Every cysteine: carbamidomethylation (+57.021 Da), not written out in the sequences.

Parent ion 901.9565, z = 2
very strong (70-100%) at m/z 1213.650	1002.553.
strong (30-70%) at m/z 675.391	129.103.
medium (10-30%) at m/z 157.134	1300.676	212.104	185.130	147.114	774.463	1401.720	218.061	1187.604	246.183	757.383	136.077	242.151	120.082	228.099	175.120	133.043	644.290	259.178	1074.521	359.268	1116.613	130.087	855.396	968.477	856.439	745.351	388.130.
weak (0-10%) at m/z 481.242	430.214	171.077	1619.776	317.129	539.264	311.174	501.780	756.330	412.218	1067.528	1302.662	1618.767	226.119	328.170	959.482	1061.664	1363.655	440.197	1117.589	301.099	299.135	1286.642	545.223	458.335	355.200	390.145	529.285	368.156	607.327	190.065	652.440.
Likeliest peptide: AIGCTSPNPMVGCVIVK
Estimated confidence: 99%
Elemental formula: C76H131N21O23S3
Observed mass: 1801.898 Da
Fragment ions: 129.10 is y1-18, 130.09 is y1-17, 133.04 is immonium C(cam), 147.11 is y1, 157.13 is a2, 185.13 is b2, 190.07 is GC-28 internal, 212.10 is PN internal, 218.06 is GC internal, 242.15 is b3, 246.18 is y2, 299.14 is SPN internal, 317.13 is VGC internal, 328.17 is PMV internal, 359.27 is y3, 430.21 is GCVI internal, 440.20 is PNPM internal, 458.34 is y4, 501.78 is y9(2+), 539.26 is PNPMV internal, 545.22 is PMVGC internal, 607.33 is y11(2+), 644.29 is PMVGCV internal, 675.39 is y6, 774.46 is y7, 1002.55 is y9, 1116.61 is y10, 1213.65 is y11, 1300.68 is y12, 1401.72 is y13, 1618.77 is y15, 1619.78 is y15 13C

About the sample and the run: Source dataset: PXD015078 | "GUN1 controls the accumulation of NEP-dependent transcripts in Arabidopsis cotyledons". Sample origin: Arabidopsis thaliana. The sample: strain: Col-0; genotype: wild type; material: seedlings (cotyledons); treatment: lincomycin; time: 6 days after sowing; extract: soluble protein fraction. Digestion of the proteins employed trypsin. Spectra were acquired on Q Exactive.